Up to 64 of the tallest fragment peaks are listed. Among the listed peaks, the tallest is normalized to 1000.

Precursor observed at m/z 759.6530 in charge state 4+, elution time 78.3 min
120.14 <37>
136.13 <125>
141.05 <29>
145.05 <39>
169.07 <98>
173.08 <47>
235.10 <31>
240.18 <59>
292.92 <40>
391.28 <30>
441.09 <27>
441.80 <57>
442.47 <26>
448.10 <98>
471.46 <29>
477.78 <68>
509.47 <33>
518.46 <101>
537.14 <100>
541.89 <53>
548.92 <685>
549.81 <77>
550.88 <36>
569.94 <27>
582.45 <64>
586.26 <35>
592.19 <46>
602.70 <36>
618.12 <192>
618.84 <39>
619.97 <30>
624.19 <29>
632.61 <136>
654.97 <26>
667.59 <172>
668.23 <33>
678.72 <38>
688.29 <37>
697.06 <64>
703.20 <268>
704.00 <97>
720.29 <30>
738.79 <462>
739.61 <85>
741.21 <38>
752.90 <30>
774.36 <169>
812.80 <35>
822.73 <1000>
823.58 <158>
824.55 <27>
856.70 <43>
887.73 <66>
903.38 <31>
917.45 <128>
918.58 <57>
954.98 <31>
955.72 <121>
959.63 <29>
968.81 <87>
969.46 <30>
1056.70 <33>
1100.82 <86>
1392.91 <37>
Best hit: TADGLRIEPFYEPAAAVAQPVRAPGPWR, 0.90
PTMs: none; Molecular formula: C139H211N39O38; Monoisotopic mass: 3034.5777 Da; Error: +1.7 ppm; Bond coverage: 11 of 27
Fragment matches:
m/z 120.14: F immonium
m/z 136.13: Y immonium
m/z 145.05: a2
m/z 173.08: b2
m/z 518.46: y9++
m/z 548.92: y16+++
m/z 582.45: y10++
m/z 618.12: y11++
m/z 632.61: b11++
m/z 667.59: y12++
m/z 697.06: b12++
m/z 703.20: y13++
m/z 738.79: y14++
m/z 774.36: y15++
m/z 822.73: y16++
m/z 968.81: y18++
m/z 1100.82: b10

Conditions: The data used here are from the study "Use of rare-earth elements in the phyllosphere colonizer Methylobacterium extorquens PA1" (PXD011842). organism=Methylorubrum extorquens PA1. The sample: strain: PA1; material: bacterial cells. The enzyme used for digestion was trypsin. Mass spectrometer: Orbitrap Fusion. Fragmentation method: HCD. Fragment m/z values are accurate only to about 0.5.